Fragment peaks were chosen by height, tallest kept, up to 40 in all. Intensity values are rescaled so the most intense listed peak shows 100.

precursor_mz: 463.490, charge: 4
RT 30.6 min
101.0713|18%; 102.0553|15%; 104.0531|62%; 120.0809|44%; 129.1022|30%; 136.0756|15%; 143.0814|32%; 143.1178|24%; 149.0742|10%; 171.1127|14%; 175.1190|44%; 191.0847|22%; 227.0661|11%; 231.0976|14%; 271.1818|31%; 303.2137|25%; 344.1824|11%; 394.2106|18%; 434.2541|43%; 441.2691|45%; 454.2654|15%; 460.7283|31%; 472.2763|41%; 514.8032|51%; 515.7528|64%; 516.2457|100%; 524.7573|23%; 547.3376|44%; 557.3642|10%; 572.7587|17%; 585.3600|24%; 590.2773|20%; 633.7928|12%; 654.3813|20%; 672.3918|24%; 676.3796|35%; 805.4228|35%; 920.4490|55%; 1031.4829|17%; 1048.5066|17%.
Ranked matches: {"KLTELSMQDEELMKR": "99%"}
Mods: none; Monoisotopic mass: 1849.9278 Da; Bond coverage: 11 of 14; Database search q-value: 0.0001; Observed mass: 1849.931 Da; Residues the ladder does not order: K1-E4
Ion assignments: 175.1190 -> y1, 303.2137 -> y2, 434.2541 -> y3, 547.3376 -> y4, 676.3796 -> y5, 805.4228 -> y6, 920.4490 -> y7, 460.7283 -> y7(2+), 1048.5066 -> y8, 524.7573 -> y8(2+), 590.2773 -> y9(2+), 633.7928 -> y10(2+), 472.2763 -> b4, 585.3600 -> b5, 672.3918 -> b6, 394.2106 -> y6-H2O(2+), 1031.4829 -> y8-NH3, 515.7528 -> y8-H2O(2+), 516.2457 -> y8-NH3(2+), 454.2654 -> b4-H2O, 654.3813 -> b6-H2O, 557.3642 -> a5, 231.0976 -> TE internal, 344.1824 -> LTE internal, 101.0713 -> Imm-Q, 102.0553 -> Imm-E, 104.0531 -> Imm-M

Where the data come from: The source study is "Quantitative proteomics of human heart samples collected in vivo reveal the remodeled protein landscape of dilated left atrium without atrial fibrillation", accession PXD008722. Sample source (organism): Homo sapiens. The sample: material: right atrium biopsy; clinical group: mitral valve regurgitation; fraction: 6. Protease used: trypsin. Data were collected with HCD fragmentation on Q Exactive.